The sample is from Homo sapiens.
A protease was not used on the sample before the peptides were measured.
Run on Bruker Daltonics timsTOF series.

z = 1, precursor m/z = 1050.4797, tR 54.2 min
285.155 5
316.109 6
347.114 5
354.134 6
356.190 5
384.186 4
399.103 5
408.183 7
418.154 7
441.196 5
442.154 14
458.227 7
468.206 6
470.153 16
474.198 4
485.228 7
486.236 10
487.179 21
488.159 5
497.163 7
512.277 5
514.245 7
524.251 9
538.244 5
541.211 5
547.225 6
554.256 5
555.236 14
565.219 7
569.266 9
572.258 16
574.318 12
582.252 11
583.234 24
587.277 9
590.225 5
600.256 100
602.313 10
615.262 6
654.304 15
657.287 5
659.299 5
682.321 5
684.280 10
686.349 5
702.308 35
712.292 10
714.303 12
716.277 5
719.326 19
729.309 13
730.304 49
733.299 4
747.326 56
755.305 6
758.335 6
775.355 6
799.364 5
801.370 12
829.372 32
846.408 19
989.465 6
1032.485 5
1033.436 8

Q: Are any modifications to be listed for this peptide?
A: No.

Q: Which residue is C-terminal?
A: That is tryptophan (W).

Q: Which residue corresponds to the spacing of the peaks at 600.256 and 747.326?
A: Peak-to-peak difference 147.070; matches phenylalanine (F), residue mass 147.068.

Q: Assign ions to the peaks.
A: 316.109 is b3; 487.179 is b5; 600.256 is b6; 747.326 is b7; 846.408 is b8; 470.153 is b5-NH3; 582.252 is b6-H2O; 583.234 is b6-NH3; 729.309 is b7-H2O; 730.304 is b7-NH3; 829.372 is b8-NH3; 572.258 is a6; 719.326 is a7; 1032.485 is parent-H2O; 1033.436 is parent-NH3; 285.155 is GNL internal; 356.190 is AGNL internal

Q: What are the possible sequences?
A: DEAGNLFVW
Match confidence: 0.99
Lower-ranked matches: none close

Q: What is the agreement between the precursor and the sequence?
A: Referenced to the computed m/z of 1050.4891, the error is -8.9 ppm.

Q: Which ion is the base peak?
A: Identity of m/z 600.256: b6 - the first 6 residues (DEAGNL), charge 1+.

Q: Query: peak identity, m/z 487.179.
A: Peak at m/z 487.179, assigned b5: the first 5 residues (DEAGN), charge 1+.

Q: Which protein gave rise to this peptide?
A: Enhancer of mRNA-decapping protein 4 (EDC4, Q6P2E9), residues 196 to 204.